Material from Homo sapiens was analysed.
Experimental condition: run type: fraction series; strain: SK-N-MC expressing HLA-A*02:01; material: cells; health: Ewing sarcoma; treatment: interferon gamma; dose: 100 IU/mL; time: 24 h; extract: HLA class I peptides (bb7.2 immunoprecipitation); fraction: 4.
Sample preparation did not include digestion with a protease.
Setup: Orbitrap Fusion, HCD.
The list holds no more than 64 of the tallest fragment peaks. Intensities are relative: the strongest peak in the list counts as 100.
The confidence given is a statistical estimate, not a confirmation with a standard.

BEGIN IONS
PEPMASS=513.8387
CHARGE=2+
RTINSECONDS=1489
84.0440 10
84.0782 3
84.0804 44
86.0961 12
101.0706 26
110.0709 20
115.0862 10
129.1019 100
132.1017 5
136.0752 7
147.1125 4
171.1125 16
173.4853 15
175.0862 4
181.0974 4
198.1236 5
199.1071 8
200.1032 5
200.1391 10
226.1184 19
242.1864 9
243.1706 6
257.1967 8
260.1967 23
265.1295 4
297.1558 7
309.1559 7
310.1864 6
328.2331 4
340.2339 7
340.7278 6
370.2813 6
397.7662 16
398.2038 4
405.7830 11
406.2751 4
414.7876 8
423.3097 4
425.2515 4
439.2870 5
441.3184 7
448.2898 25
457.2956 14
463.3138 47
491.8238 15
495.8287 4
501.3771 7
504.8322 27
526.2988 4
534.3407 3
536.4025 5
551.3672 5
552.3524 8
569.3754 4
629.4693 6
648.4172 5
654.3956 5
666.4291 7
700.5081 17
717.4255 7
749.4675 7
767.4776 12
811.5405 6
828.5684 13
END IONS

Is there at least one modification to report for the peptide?
The answer is no.

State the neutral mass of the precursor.
Multiplying (m/z − 1.00728) by 2 gives a neutral mass of 1025.663 Da.

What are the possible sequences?
TPQAKKIKL - very high

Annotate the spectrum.
Q-NH3 immonium 84.0440, K-NH3 immonium 84.0804, L/I immonium 86.0961, Q immonium 101.0706, y1 132.1017, a2 171.1125, b2-H2O 181.0974, b2 199.1071, y2-H2O 242.1864, y2-NH3 243.1706, y2 260.1967, internal PQA 297.1558, b3-H2O 309.1559, internal AKK 328.2331, internal KKI 370.2813, b4 398.2038, y7-NH3(2+) 406.2751, y7(2+) 414.7876, internal PQAK 425.2515, b8-H2O(2+) 439.2870, internal AKKI 441.3184, b8(2+) 448.2898, y8(2+) 463.3138, y4 501.3771, parent-H2O(2+) 504.8322, b5 526.2988, y5 629.4693, b6 654.3956, internal PQAKKI 666.4291, y6 700.5081, b7-H2O 749.4675, b7 767.4776, y7-NH3 811.5405, y7 828.5684

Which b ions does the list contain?
b2, b4, b5, b6, b7 and b8.

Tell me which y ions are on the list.
y1, y2, y4, y5, y6, y7 and y8.

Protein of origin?
Nucleolar and coiled-body phosphoprotein 1 (NOLC1, Q14978), residues 597 to 605.